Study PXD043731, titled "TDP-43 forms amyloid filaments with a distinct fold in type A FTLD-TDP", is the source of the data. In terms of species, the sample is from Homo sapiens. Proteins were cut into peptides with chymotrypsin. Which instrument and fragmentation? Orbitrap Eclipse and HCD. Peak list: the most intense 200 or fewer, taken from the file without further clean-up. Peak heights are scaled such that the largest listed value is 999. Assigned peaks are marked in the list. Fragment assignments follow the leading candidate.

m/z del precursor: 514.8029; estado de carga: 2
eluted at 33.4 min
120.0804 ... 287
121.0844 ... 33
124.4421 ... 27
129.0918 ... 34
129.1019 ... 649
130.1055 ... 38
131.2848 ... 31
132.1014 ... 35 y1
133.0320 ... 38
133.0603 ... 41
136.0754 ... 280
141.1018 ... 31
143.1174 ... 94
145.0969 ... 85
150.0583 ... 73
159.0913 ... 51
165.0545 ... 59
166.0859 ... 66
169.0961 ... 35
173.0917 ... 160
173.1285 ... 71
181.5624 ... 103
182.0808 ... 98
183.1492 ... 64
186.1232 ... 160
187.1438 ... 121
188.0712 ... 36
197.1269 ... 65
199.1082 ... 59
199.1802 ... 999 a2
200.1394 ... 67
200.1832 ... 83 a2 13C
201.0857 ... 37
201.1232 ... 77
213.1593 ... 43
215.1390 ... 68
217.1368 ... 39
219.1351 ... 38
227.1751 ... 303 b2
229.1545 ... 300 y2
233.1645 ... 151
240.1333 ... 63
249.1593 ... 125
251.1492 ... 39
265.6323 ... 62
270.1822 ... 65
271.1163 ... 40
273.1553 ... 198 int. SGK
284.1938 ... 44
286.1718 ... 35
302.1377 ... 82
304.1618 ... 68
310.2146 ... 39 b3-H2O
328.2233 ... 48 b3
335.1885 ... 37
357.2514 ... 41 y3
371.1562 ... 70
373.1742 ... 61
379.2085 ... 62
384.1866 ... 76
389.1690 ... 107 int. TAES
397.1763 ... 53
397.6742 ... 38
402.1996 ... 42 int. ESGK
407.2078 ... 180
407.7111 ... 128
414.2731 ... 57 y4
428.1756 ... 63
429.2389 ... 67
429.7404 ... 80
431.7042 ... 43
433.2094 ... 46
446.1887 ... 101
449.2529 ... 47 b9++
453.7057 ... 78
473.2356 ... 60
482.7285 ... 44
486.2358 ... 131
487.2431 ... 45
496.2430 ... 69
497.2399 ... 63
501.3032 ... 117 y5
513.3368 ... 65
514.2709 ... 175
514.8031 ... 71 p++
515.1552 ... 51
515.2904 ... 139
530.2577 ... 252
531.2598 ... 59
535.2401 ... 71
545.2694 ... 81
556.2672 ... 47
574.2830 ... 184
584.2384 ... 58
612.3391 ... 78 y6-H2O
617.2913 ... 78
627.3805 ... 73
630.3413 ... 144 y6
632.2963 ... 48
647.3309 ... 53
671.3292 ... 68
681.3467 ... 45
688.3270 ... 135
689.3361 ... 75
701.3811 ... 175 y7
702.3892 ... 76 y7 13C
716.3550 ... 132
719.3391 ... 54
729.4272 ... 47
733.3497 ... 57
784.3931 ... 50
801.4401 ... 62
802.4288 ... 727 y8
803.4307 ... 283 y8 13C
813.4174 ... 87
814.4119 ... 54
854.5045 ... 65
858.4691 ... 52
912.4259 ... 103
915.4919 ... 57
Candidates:
#1 IITAESGKPL | firm, 99%
Elemental formula: C46H81N11O15
Calculated mass: 1027.5914 Da
Error: -0.1 ppm
Intensity explained: 33%
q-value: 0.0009
Protein match: Succinate-semialdehyde dehydrogenase, mitochondrial (ALDH5A1, P51649)
Residues: 141-150
Taxon: Homo sapiens
Cleavage: one end was not made by the enzyme
Order not shown by the fragments: none